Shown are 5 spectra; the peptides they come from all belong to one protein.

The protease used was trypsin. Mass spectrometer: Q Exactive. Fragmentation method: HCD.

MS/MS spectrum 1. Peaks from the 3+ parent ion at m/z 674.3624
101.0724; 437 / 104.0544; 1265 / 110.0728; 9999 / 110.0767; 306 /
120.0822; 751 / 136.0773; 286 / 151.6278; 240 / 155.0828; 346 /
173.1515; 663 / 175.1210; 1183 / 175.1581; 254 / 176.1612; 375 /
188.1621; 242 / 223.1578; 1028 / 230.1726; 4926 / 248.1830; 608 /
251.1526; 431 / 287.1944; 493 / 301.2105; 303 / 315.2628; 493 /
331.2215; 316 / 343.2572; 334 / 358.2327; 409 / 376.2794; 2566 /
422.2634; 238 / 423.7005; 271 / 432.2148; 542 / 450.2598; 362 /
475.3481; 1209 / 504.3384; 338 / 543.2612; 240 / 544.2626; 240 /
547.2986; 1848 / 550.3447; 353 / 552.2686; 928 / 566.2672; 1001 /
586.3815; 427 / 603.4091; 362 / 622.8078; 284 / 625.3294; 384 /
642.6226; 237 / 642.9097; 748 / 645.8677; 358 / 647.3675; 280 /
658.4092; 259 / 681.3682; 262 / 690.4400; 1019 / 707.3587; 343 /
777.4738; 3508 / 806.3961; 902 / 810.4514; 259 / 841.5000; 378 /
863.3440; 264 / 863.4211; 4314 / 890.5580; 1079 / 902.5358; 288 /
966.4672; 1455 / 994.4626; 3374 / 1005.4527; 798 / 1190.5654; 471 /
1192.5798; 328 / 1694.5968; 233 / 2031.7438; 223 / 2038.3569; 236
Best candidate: (tmt)-TTDQMGMHISSQVK(tmt) - 0.99
Identified fragments: 101.0724 -> immonium Q | 104.0544 -> immonium M | 110.0728 -> immonium H | 223.1578 -> internal HI-CO | 230.1726 -> cleaved tag | 251.1526 -> internal HI | 331.2215 -> b1 | 376.2794 -> y1 | 475.3481 -> y2 | 547.2986 -> b3 | 566.2672 -> b8++ | 586.3815 -> y3-NH3 | 603.4091 -> y3 | 622.8078 -> b9++ | 690.4400 -> y4 | 777.4738 -> y5 | 806.3961 -> b5 | 863.4211 -> b6 | 890.5580 -> y6 | 966.4672 -> a7 | 994.4626 -> b7

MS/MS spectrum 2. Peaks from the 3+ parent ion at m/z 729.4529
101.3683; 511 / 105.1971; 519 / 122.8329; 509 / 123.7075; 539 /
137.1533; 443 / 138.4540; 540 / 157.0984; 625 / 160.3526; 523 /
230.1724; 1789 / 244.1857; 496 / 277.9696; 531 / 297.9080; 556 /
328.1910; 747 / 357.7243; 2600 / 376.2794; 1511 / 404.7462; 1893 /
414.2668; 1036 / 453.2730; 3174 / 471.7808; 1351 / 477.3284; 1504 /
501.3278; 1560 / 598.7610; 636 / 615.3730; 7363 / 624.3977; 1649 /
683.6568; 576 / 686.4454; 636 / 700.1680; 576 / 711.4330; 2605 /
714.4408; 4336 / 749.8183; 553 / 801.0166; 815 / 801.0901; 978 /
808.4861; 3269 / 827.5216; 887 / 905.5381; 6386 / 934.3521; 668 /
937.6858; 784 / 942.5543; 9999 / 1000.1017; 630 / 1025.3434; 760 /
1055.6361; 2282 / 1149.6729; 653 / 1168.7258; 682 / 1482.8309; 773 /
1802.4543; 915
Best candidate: (tmt)-ASINVLDLIIPPSFTK(tmt) - 0.99
Identified fragments: 230.1724 -> cleaved tag | 328.1910 -> internal VLD | 376.2794 -> y1 | 404.7462 -> y5++ | 453.2730 -> y6++ | 477.3284 -> y2 | 501.3278 -> b3 | 615.3730 -> b4 | 624.3977 -> y3 | 686.4454 -> a5 | 711.4330 -> y4 | 714.4408 -> b5 | 808.4861 -> y5 | 827.5216 -> b6 | 905.5381 -> y6 | 942.5543 -> b7 | 1055.6361 -> b8 | 1168.7258 -> b9

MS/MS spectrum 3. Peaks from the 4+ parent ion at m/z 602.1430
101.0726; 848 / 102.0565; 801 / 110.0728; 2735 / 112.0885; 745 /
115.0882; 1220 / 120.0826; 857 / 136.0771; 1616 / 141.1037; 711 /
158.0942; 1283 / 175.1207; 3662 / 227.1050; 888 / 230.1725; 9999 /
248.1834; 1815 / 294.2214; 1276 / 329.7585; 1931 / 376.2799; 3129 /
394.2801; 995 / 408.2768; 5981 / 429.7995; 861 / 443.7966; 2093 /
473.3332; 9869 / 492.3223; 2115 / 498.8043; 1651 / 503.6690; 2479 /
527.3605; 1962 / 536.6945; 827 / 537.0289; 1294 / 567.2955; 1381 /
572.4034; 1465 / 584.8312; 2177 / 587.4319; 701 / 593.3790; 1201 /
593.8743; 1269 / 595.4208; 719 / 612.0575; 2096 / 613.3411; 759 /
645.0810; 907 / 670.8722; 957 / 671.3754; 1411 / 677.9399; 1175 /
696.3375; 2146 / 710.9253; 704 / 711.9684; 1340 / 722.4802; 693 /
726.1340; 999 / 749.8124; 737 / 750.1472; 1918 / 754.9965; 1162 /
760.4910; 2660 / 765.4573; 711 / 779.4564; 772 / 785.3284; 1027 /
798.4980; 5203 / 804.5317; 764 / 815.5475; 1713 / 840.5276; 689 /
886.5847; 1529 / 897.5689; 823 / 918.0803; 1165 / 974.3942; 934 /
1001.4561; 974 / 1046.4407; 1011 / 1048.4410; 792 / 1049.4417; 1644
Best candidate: (tmt)-K(tmt)VEAPPAK(tmt)VPEVPK(tmt) - 0.99
Identified fragments: 102.0565 -> immonium E | 227.1050 -> internal PE | 230.1725 -> cleaved tag | 294.2214 -> b1++ | 376.2799 -> y1 | 408.2768 -> b3++ | 443.7966 -> b4++ | 473.3332 -> y2 | 492.3223 -> b5++ | 503.6690 -> b8+++ | 536.6945 -> b9+++ | 537.0289 -> b9+++ 13C | 572.4034 -> y3 | 587.4319 -> b1 | 612.0575 -> b11+++ | 645.0810 -> b12+++ | 711.9684 -> y9++ | 722.4802 -> internal PPAK(tmt)V | 754.9965 -> b8++ | 760.4910 -> y10++ | 798.4980 -> y5 | 804.5317 -> b9++ | 815.5475 -> b3 | 886.5847 -> b4 | 897.5689 -> y6

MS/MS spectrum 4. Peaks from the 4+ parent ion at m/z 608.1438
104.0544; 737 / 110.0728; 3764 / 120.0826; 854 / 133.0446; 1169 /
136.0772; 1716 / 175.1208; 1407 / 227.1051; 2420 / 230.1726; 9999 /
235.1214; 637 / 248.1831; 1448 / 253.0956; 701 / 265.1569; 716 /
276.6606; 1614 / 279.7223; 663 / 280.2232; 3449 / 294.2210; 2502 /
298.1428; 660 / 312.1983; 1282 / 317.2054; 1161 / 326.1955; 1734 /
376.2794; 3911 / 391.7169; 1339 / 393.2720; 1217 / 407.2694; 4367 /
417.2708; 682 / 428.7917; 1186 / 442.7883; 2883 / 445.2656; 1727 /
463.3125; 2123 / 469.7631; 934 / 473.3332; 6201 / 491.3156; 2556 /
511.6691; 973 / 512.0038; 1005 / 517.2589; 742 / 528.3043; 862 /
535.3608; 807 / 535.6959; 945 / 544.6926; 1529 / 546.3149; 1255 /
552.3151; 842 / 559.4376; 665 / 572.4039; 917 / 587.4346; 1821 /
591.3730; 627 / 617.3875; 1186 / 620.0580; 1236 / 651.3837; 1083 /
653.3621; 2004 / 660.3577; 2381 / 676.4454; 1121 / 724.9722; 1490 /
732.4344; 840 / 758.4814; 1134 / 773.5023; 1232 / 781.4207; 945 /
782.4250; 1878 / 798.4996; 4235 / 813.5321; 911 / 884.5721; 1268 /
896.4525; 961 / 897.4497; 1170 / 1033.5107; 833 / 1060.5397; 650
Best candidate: (tmt)-K(tmt)PEAPPPK(tmt)VPEVPK(tmt) - 0.99
Identified fragments: 230.1726 -> cleaved tag | 294.2210 -> b1++ | 298.1428 -> internal PEA | 376.2794 -> y1 | 407.2694 -> b3++ | 442.7883 -> b4++ | 473.3332 -> y2 | 491.3156 -> b5++ | 511.6691 -> b8+++ | 512.0038 -> b8+++ 13C | 544.6926 -> b9+++ | 559.4376 -> a1 | 572.4039 -> y3 | 587.4346 -> b1 | 620.0580 -> b11+++ | 676.4454 -> y8++ | 724.9722 -> y9++ | 758.4814 -> b8-NH3++ | 773.5023 -> y10++ | 798.4996 -> y5 | 813.5321 -> b3 | 884.5721 -> b4
Probably mixed in: (tmt)-HQGVMVGMGQK(tmt)DSYVGDEAQSK(tmt), charge 5, m/z 608.53; its peaks: 463.3125 -> y2 | 552.3151 -> b3 | 591.3730 -> y3 | 651.3837 -> b4 | 782.4250 -> b5

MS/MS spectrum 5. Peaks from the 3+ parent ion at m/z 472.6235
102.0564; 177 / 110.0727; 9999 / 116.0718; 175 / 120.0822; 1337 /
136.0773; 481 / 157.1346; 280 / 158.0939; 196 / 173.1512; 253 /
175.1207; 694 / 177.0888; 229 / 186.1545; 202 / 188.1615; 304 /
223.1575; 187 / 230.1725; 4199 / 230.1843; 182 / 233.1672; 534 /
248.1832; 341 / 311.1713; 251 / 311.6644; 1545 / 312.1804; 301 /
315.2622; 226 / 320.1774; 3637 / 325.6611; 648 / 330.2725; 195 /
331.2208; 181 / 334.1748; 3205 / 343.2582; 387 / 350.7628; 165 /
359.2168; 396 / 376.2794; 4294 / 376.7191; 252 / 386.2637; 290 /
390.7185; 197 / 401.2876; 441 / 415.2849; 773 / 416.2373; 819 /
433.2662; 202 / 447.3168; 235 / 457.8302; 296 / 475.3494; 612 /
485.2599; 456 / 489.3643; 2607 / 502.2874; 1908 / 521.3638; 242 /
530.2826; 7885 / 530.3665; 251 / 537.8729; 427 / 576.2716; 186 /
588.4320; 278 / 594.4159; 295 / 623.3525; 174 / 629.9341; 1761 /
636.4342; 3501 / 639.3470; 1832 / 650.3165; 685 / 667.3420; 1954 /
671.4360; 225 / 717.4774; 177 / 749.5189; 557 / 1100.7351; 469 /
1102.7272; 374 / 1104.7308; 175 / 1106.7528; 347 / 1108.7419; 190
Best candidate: (tmt)-EGNHLFLK(tmt) - 0.99
Identified fragments: 102.0564 -> immonium E | 110.0727 -> immonium H | 120.0822 -> immonium F | 230.1725 -> cleaved tag | 325.6611 -> b4-NH3++ | 331.2208 -> a1 | 334.1748 -> b4++ | 359.2168 -> b1 | 376.2794 -> y1 | 390.7185 -> b5++ | 416.2373 -> b2 | 489.3643 -> y2 | 502.2874 -> a3 | 530.2826 -> b3 | 636.4342 -> y3 | 639.3470 -> a4 | 650.3165 -> b4-NH3 | 667.3420 -> b4 | 749.5189 -> y4

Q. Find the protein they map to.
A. Titin (Ttn, A2ASS6, Mus musculus).